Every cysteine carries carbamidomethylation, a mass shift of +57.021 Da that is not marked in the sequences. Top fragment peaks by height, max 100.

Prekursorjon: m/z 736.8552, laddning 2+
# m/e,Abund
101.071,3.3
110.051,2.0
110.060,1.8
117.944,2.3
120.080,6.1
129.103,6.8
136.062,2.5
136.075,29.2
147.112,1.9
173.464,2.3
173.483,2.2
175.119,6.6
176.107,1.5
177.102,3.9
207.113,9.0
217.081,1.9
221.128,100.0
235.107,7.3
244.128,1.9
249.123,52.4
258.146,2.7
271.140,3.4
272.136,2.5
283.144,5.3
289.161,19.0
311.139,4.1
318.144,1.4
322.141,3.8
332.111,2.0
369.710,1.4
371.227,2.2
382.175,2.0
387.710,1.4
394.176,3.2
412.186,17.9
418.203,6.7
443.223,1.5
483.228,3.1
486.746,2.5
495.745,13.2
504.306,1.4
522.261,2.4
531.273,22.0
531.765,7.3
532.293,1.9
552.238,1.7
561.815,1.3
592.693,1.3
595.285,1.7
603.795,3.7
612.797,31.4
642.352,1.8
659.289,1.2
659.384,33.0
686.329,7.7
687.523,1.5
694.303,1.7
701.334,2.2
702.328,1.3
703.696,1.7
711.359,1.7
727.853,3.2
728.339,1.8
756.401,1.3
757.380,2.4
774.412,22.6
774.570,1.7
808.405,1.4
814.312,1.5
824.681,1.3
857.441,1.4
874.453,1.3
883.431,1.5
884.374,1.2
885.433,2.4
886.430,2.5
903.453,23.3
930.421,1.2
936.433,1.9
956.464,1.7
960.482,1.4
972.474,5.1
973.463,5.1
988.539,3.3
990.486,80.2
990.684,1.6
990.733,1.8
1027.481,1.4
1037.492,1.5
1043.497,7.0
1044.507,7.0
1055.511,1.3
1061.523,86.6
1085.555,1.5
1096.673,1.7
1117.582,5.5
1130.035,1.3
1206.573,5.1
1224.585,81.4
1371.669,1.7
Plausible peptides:
1. TFYASEDKLENR: 99%
Modifications: none
Formula: C64H97N17O23
Calculated mass: 1471.6943 Da
Backbone bonds with an ion: 10 of 11
Cleavage: one end was not made by the enzyme
Identified fragments: y1 at 175.119, y2 at 289.161, y3 at 418.203, y5 at 659.384, y6 at 774.412, y6 2+ at 387.710, y7 at 903.453, y8 at 990.486, y8 2+ at 495.745, y9 at 1061.523, y9 2+ at 531.273, y10 at 1224.585, y10 2+ at 612.797, y11 at 1371.669, y11 2+ at 686.329, b2 at 249.123, b3 at 412.186, b4 at 483.228, b7 at 814.312, b9 at 1055.511, y2-NH3 at 272.136, y5-NH3 at 642.352, y6-H2O at 756.401, y6-NH3 at 757.380, y7-H2O at 885.433, y7-NH3 at 886.430, y7-H2O 2+ at 443.223, y8-H2O at 972.474, y8-NH3 at 973.463, y8-H2O 2+ at 486.746, y9-H2O at 1043.497, y9-NH3 at 1044.507, y9-H2O 2+ at 522.261, y10-H2O at 1206.573, y10-H2O 2+ at 603.795, b3-H2O at 394.176, b5-H2O at 552.238, b9-H2O at 1037.492, a2 at 221.128, precursor-H2O 2+ at 727.853, precursor-NH3 2+ at 728.339, internal YA-CO at 207.113, internal SE at 217.081, internal YA at 235.107, internal DK at 244.128, internal FY-CO at 283.144, internal FY at 311.139, internal YAS at 322.141, internal SED at 332.111, internal KLE at 371.227, internal FYA at 382.175, F immonium at 120.080, Y immonium at 136.075

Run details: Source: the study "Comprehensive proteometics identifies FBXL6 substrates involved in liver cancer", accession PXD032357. The sample analysed here came from Mus musculus. The sample was digested using trypsin. Fragment spectra were generated by HCD and measured on Orbitrap Fusion.